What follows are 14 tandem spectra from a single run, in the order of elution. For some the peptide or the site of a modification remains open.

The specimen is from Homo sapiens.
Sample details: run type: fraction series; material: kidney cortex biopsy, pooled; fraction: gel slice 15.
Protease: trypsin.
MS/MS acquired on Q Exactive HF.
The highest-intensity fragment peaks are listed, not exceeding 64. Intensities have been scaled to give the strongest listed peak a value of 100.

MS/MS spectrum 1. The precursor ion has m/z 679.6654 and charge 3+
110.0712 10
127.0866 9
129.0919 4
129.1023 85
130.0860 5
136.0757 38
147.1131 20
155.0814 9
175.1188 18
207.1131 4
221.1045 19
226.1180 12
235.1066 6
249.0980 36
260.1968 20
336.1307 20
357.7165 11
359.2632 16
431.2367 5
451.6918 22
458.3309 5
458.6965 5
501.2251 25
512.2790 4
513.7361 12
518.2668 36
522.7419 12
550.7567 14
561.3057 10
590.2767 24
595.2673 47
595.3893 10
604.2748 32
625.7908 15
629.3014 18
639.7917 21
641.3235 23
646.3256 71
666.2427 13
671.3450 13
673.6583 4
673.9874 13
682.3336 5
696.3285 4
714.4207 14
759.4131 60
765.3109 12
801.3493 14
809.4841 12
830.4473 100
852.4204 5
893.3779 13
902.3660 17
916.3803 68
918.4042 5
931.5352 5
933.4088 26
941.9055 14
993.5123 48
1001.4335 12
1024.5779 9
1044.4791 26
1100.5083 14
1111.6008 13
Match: [+26.0157]-ISREEC[+57.0215]DKYALQSQQR (likely)
Marked peaks:
mz,ion
175.12,y1
431.24,y3
518.27,y4
646.33,y5
759.41,y6
830.45,y7
993.51,y8
561.31,y9 2+
512.28,b4
641.32,b5
801.35,b6
916.38,b7
458.70,b7 2+
1044.48,b8
522.74,b8 2+
604.27,b9 2+
639.79,b10 2+
696.33,b11 2+
629.30,y5-NH3
513.74,b8-H2O 2+
595.27,b9-H2O 2+
673.66,prec-H2O 3+
673.99,prec-NH3 3+
207.11,internal YA-CO
235.11,internal YA
136.08,imm(Y)

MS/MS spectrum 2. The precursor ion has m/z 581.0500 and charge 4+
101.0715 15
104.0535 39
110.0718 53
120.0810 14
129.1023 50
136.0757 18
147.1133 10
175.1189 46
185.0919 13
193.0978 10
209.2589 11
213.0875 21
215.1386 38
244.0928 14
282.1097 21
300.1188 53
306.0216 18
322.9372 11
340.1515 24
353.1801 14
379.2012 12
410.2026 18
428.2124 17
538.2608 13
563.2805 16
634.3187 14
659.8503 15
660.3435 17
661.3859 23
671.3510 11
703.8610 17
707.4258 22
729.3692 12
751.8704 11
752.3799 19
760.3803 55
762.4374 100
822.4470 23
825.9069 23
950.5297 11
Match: QDLAQLMNSSGSHKDLAGKYR as its M+2 isotope (very likely)
PTMs: none
Share of listed intensity explained: 44%
Cleavages seen: 9 of 20
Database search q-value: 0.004
Protein's organism: Homo sapiens
Order not fixed by the main ion series: Q1-D2, L3-A4, Q5-L6, N8-S9, S10-H13, L16-Y20
Marked peaks:
mz,ion
175.12,y1
707.43,y6
822.45,y7
950.53,y8
659.85,y12 2+
760.38,y14 2+
825.91,y15 2+
244.09,b2
428.21,b4
538.26,b15 3+
751.87,y14-NH3 2+
340.15,b3-NH3
410.20,b4-H2O
101.07,a1
104.05,imm(M)
110.07,imm(H)
136.08,imm(Y)

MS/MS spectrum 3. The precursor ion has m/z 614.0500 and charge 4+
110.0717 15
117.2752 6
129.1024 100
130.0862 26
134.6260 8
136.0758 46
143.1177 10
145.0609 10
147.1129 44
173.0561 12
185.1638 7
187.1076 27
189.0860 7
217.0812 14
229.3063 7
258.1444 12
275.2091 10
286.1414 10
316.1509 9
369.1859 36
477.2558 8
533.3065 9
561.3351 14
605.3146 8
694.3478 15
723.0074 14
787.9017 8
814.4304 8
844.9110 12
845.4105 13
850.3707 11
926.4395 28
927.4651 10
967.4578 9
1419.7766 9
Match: DGLTDVYNKIHMGSC[+57.0215]AENTAKK as its M+1 isotope (very likely)
PTMs: carbamidomethylation on C15
Share of listed intensity explained: 73%
Cleavages seen: 9 of 21
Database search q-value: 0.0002
Protein's organism: Homo sapiens
Order not fixed by the main ion series: D1-G2, T4-V6, K9-M12, G13-E17, N18-A20
Marked peaks:
mz,ion
147.11,y1
275.21,y2
561.34,y5
787.90,y14 2+
844.91,y15 2+
926.44,y16 2+
723.01,y19 3+
173.06,b2
286.14,b3
694.35,b12 2+
129.10,y1-H2O
130.09,y1-NH3
967.46,y17-NH3 2+
145.06,a2
258.14,a3
189.09,internal TD-CO
217.08,internal TD
316.15,internal TDV
110.07,imm(H)
136.08,imm(Y)
845.41,y15 2+ 13C

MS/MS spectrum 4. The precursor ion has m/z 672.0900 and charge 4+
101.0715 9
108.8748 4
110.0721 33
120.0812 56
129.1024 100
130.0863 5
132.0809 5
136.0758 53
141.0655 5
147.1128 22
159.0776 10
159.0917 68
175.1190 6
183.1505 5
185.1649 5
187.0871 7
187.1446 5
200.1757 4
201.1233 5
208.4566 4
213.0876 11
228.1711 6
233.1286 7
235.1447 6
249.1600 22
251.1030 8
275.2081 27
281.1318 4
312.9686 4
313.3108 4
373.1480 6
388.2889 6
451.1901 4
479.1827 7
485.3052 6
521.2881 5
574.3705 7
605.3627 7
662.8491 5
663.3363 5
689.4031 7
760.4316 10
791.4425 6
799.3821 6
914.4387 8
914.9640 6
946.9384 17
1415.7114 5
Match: KVYITWPDEHYSEFQADWLKK as its M+2 isotope (very likely)
PTMs: none
Share of listed intensity explained: 74%
Cleavages seen: 9 of 20
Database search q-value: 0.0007
Protein's organism: Homo sapiens
Order not fixed by the main ion series: K1-V2, Y3-T5, P7-Q15
Marked peaks:
mz,ion
147.11,y1
275.21,y2
388.29,y3
574.37,y4
689.40,y5
760.43,y6
946.94,y15 2+
228.17,b2
605.36,b5
791.44,b6
129.10,y1-H2O
130.09,y1-NH3
200.18,a2
213.09,internal PD
251.10,internal YS
373.15,internal ADW
101.07,imm(Q)
110.07,imm(H)
120.08,imm(F)
136.08,imm(Y)
159.09,imm(W)

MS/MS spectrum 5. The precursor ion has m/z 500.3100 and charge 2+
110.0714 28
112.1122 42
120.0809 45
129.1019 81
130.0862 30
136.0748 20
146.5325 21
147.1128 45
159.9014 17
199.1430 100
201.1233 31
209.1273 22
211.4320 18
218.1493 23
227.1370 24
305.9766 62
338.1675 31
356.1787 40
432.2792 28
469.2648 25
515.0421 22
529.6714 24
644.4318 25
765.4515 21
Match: [+26.0157]-LSEIVTLAK (very likely)
PTMs: an acetaldehyde adduct on the N-terminus
Share of listed intensity explained: 66%
Cleavages seen: 6 of 8
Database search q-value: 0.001
Protein's organism: Homo sapiens
Order not fixed by the main ion series: L1-S2, T6-L7
Marked peaks:
mz,ion
147.11,y1
218.15,y2
432.28,y4
644.43,y6
227.14,b2
356.18,b3
469.26,b4
129.10,y1-H2O
130.09,y1-NH3
201.12,y2-NH3
209.13,b2-H2O
338.17,b3-H2O
112.11,a1
199.14,a2

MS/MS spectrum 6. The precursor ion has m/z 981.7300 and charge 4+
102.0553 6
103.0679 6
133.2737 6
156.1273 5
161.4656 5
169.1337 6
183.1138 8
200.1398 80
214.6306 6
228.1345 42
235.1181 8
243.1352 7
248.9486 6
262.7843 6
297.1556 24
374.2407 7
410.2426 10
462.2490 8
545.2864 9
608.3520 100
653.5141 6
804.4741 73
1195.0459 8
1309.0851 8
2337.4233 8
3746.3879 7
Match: NLSLEAIQLC[+57.0215]DRDGN[+0.9840]KSQDSGIAEMEELPVPHNIK as its M+2 isotope (long shot); or NLSLEAIQLC[+57.0215]DRDGNKSQDSGIAEMEELPVPHNIK as its M+3 isotope (long shot); or NLSLEAIQ[+0.9840]LC[+57.0215]DRDGNKSQDSGIAEMEELPVPHNIK as its M+2 isotope (long shot); or NLSLEAIQLC[+57.0215]DRDGNKSQ[+0.9840]DSGIAEMEELPVPHNIK as its M+2 isotope (long shot)
A deamidated peptide is hard to tell from a heavier isotope of the unmodified one.
Marked peaks (best match):
mz,ion
374.24,y3
608.35,y5
804.47,y7
228.13,b2
297.16,b3-H2O
410.24,b4-H2O
200.14,a2
235.12,internal PH
243.14,internal LE
462.25,internal PHNI
545.29,internal PVPHN
102.06,imm(E)

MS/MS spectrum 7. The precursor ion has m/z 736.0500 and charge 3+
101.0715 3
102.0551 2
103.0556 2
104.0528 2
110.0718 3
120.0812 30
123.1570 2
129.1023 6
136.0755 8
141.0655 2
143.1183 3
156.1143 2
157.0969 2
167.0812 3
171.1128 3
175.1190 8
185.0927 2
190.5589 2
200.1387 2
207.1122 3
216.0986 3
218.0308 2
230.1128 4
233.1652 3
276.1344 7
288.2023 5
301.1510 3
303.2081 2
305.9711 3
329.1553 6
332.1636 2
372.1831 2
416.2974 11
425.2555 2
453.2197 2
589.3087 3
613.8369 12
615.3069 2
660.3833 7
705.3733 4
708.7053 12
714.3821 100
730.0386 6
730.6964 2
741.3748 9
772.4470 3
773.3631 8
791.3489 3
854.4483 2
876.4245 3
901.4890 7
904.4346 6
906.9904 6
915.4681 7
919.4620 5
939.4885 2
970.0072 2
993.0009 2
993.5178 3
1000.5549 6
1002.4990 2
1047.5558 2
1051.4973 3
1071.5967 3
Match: RGDFIPGLRVDGM[+15.9949]DILC[+57.0215]VR as its M+1 isotope (toss-up)
Marked peaks:
mz,ion
175.12,y1
660.38,y5
329.16,b3
589.31,b5
613.84,b11 2+
773.36,b14 2+
904.43,y7-H2O
453.22,y7-NH3 2+
915.47,y8-CH4SO
714.38,prec-CH4SO 3+
730.04,prec-NH3 3+
104.05,imm(M)
120.08,imm(F)

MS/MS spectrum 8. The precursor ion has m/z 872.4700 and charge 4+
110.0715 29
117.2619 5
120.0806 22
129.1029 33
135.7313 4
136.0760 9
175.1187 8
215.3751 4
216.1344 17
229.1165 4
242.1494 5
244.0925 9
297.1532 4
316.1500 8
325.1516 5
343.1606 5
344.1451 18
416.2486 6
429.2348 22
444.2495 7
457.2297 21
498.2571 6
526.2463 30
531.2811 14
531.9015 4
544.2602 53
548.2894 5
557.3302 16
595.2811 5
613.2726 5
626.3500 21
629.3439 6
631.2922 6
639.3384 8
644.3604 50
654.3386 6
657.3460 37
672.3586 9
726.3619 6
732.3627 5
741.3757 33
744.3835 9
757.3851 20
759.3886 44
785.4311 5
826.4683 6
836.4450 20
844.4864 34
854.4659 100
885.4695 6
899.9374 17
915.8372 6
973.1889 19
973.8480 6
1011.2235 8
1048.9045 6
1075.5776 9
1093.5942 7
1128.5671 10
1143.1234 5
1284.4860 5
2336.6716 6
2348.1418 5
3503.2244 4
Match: ENVLIGDGAGFKVAMGAFDKTRPVVAAGAVGLAQR as its M+1 isotope (toss-up)
Marked peaks:
mz,ion
175.12,y1
1093.59,y22 2+
1143.12,y23 2+
915.84,y28 3+
973.19,y30 3+
244.09,b2
343.16,b3
626.35,b6
741.38,b7
325.15,b3-H2O
120.08,imm(F)

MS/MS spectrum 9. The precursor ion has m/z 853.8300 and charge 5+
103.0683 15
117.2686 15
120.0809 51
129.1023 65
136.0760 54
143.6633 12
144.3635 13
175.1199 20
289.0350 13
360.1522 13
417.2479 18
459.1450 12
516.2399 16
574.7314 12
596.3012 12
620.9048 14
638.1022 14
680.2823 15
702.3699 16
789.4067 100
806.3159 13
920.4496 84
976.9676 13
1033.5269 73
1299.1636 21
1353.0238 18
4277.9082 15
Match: GSNTC[+57.0215]ELIFEDC[+57.0215]KIPAAN[+0.9840]ILGHENKGVYVLMSGLDLER as its M+1 isotope (long shot); or GSNTC[+57.0215]ELIFEDC[+57.0215]KIPAANILGHENKGVYVLMSGLDLER as its M+2 isotope (long shot); or GSNTC[+57.0215]ELIFEDC[+57.0215]KIPAANILGHEN[+0.9840]KGVYVLMSGLDLER as its M+1 isotope (long shot)
A deamidated peptide is hard to tell from a heavier isotope of the unmodified one.
Marked peaks (best match):
mz,ion
175.12,y1
417.25,y3
702.37,y6
789.41,y7
920.45,y8
1033.53,y9
1299.16,y24 2+
360.15,b4
120.08,imm(F)
136.08,imm(Y)

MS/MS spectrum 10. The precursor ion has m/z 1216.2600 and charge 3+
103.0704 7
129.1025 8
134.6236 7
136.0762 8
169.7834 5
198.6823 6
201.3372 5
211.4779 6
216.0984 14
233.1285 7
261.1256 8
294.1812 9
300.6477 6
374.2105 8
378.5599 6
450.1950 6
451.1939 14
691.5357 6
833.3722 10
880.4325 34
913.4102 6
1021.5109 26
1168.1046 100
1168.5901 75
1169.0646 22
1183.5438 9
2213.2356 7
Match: SQEDPYLSIYDPPVPDFTIMKTEVPGSVTEYK as its M+1 isotope (toss-up)
Marked peaks:
mz,ion
880.43,y8
1021.51,y18 2+
1168.10,y21 2+
216.10,b2
833.37,b7
129.10,y1-H2O
233.13,internal PY-CO
261.13,internal PY
294.18,internal PPV
374.21,internal PYL
136.08,imm(Y)

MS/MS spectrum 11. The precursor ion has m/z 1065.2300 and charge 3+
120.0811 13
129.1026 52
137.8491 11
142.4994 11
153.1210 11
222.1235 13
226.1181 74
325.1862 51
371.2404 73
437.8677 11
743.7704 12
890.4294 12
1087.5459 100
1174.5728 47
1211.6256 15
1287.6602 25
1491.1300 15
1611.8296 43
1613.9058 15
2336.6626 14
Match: SVFKPFIFGMGVAQAPQVLSPTFGAQDPVR as its M+2 isotope (toss-up)
Marked peaks:
mz,ion
371.24,y3
1087.55,y10
1174.57,y11
1287.66,y12
1611.83,y15
1211.63,b11
226.12,internal PQ
325.19,internal PQV
120.08,imm(F)

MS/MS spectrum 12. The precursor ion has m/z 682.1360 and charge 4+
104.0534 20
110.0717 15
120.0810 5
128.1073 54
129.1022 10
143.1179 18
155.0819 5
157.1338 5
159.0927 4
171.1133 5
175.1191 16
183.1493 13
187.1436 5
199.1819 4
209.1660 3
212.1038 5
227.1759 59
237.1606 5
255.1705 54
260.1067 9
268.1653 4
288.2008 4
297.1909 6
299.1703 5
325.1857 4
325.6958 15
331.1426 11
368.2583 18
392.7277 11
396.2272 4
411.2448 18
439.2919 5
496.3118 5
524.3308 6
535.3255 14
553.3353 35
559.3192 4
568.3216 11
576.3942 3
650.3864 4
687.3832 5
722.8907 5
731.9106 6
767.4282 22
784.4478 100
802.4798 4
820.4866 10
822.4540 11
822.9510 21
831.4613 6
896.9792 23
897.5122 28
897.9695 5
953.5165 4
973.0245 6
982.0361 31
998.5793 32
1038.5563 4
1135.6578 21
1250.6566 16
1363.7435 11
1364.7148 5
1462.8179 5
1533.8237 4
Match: [+42.0106]-LVLAGGPLGLMQAVLDHTIPYLHVR (very likely)
PTMs: acetylation on the N-terminus
Share of listed intensity explained: 83%
Cleavages seen: 21 of 24
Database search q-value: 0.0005
Protein's organism: Homo sapiens
Order not fixed by the main ion series: L1-V2, T18-I19, H23-V24
Marked peaks:
mz,ion
175.12,y1
411.24,y3
524.33,y4
687.38,y5
784.45,y6
392.73,y6 2+
998.58,y8
568.32,y9 2+
1250.66,y10
1363.74,y11
1462.82,y12
731.91,y12 2+
767.43,y13 2+
831.46,y14 2+
896.98,y15 2+
953.52,y16 2+
982.04,y17 2+
255.17,b2
368.26,b3
439.29,b4
496.31,b5
553.34,b6
650.39,b7
820.49,b9
559.32,y9-H2O 2+
822.45,y14-H2O 2+
822.95,y14-NH3 2+
973.02,y17-H2O 2+
237.16,b2-H2O
535.33,b6-H2O
802.48,b9-H2O
128.11,a1
227.18,a2
143.12,internal LG-CO
155.08,internal GP
171.11,internal LG
212.10,internal GGP
260.11,internal MQ
268.17,internal GPL
299.17,internal QAV
325.19,internal GGPL
331.14,internal MQA
104.05,imm(M)
110.07,imm(H)

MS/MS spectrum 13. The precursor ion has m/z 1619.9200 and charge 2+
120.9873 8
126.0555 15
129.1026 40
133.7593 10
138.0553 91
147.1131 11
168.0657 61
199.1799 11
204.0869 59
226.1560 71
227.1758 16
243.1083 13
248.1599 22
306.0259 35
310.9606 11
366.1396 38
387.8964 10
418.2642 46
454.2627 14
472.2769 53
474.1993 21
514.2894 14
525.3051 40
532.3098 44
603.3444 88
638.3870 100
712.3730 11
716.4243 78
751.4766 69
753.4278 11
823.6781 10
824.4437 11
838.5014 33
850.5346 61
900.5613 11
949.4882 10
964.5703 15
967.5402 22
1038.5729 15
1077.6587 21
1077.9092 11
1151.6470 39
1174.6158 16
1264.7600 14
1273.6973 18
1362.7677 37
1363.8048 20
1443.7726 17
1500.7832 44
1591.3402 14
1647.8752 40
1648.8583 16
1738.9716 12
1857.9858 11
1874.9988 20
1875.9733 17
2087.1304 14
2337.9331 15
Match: LLTADPKVEAILVNIFGGIVNC[+57.0215]AIIANGITK as its M+1 isotope (near certain)
PTMs: carbamidomethylation on C22
Share of listed intensity explained: 52%
Cleavages seen: 20 of 30
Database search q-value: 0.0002
Protein's organism: Homo sapiens
Order not fixed by the main ion series: T3-D5, P6-V8, N14-I15, G18-I19, N21-C22, A23-I24, G28-I29
Marked peaks:
mz,ion
147.11,y1
248.16,y2
418.26,y4
532.31,y5
603.34,y6
716.42,y7
900.56,y9
1174.62,y11
1273.70,y12
1443.77,y14
1500.78,y15
1647.88,y16
824.44,y16 2+
1875.00,y18
2087.13,y20
1362.77,y26 2+
227.18,b2
514.29,b5
838.50,b8
967.54,b9
1038.57,b10
1151.65,b11
1264.76,b12
1363.80,b13
129.10,y1-H2O
1857.99,y18-NH3
199.18,a2
243.11,internal ANG
454.26,internal PKVE
638.39,internal PKVEAI

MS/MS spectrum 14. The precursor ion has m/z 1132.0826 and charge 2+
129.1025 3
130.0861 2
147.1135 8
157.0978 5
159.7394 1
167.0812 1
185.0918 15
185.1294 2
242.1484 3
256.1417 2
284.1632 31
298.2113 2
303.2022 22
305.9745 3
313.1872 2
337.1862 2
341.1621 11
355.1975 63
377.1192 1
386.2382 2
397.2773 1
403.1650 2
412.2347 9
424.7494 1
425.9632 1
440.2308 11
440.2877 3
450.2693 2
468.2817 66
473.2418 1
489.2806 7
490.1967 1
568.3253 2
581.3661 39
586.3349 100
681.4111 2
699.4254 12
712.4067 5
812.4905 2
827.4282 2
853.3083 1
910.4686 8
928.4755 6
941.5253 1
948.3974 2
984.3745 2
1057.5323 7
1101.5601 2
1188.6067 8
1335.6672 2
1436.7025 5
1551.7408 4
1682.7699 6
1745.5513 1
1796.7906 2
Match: [+42.0106]-AAVALLMDTFSC[+57.0215]ELLPWGVK (very likely)
PTMs: acetylation on the N-terminus and carbamidomethylation on C12
Share of listed intensity explained: 93%
Cleavages seen: 16 of 19
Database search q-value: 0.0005
Protein's organism: Homo sapiens
Order not fixed by the main ion series: A1-A2, C12-E13, G18-V19
Marked peaks:
mz,ion
147.11,y1
303.20,y3
489.28,y4
586.33,y5
699.43,y6
812.49,y7
1101.56,y9
1188.61,y10
1335.67,y11
1436.70,y12
1551.74,y13
1682.77,y14
185.09,b2
284.16,b3
355.20,b4
468.28,b5
581.37,b6
712.41,b7
827.43,b8
928.48,b9
129.10,y1-H2O
130.09,y1-NH3
167.08,b2-H2O
337.19,b4-H2O
450.27,b5-H2O
910.47,b9-H2O
1057.53,b10-H2O
157.10,a2
440.29,a5
185.13,internal AL
242.15,internal AVA
298.21,internal ALL
341.16,internal PWG
397.28,internal VALL
403.17,internal C[+57.0215]EL
440.23,internal PWGV
473.24,internal LLMD
490.20,internal SC[+57.0215]EL